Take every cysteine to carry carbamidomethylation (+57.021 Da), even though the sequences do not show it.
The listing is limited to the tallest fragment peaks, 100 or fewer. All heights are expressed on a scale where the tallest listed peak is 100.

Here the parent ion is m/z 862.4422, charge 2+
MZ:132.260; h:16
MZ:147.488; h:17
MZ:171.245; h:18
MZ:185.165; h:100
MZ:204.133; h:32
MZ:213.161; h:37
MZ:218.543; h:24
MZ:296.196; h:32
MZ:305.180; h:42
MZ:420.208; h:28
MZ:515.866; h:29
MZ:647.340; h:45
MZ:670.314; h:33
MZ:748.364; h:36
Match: IVATNAQNQHNLDTGK (moderate, 75%); else IVTANAQNQHNLDTGK (very weak, 10%); else other (very weak, 15%)
Another sequence also explains some of the peaks.
Precursor neutral mass: 1722.870 Da
Labelled peaks (top candidate): 185.165 [a2], 647.340 [y6], 305.180 [y3], 213.161 [b2], 670.314 [y12++], 204.133 [y2], 420.208 [y4]

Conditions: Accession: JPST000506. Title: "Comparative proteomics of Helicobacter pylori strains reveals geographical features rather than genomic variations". The enzyme used for digestion was trypsin.